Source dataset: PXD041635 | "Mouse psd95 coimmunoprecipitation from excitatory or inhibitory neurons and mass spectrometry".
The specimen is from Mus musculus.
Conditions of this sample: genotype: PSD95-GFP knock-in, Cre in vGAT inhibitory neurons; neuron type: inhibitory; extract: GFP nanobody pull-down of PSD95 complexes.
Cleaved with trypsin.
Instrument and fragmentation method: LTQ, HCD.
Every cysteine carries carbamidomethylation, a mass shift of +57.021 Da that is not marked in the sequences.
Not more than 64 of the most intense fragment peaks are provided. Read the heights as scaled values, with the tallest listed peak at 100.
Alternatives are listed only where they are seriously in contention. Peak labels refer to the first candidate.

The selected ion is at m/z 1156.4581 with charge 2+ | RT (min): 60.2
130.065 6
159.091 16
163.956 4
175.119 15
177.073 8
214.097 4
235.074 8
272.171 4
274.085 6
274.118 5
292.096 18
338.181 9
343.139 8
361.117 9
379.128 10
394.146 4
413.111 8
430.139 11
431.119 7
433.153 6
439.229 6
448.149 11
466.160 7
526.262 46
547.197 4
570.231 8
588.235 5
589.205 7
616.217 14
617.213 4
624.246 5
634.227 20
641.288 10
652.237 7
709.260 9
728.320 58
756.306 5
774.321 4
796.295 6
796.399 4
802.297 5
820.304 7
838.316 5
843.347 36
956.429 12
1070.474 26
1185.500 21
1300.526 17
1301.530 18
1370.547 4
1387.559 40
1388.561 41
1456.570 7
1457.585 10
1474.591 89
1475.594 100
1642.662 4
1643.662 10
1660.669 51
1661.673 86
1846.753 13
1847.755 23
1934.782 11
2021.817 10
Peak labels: 175.12 = y(1) +R, 338.18 = y(2) +Y, 439.23 = y(3) +T, 526.26 = y(4) +S, 641.29 = y(5) +D, 728.32 = y(6) +S, 843.35 = y(7) +D, 956.43 = y(8) +L, 1070.47 = y(9) +N, 1185.50 = y(10) +D, 1300.53 = y(11) +D, 1387.56 = y(12) +S, 1474.59 = y(13) +S, 1660.67 = y(14) +W, 1846.75 = y(15) +W, 292.10 = b(3) +SGM[+15.9949], 379.13 = b(4) +S, 466.16 = b(5) +S, 652.24 = b(6) +W, 838.32 = b(7) +W, 1456.57 = y(13)-H2O, 1642.66 = y(14)-H2O, 274.09 = b(3)-H2O, 361.12 = b(4)-H2O, 448.15 = b(5)-H2O, 634.23 = b(6)-H2O, 774.32 = b(7)-CH4SO, 820.30 = b(7)-H2O, 624.25 = a(6), 235.07 = int(M[+15.9949]S), 274.12 = int(SW), 159.09 = imm(W), 1301.53 = y(11) iso1, 1388.56 = y(12) iso1, 1457.59 = y(13)-H2O iso1, 1475.59 = y(13) iso1, 1661.67 = y(14) iso1, 1847.76 = y(15) iso1
Candidates: {"SGM[+15.9949]SSWWSSDDNLDSDSTYR": "99%"}
Mods: oxidation on M3
Formula: C95H134N26O40S
Error: +2.0 ppm
Explained intensity: 83%
Bonds covered: 17 of 19
Protein: Disks large-associated protein 2 (Dlgap2, Q8BJ42)
Protein positions: 294-313
Protein's organism: Mus musculus
Precursor neutral mass: 2310.902 Da
Stretches of unproven order: S1-M3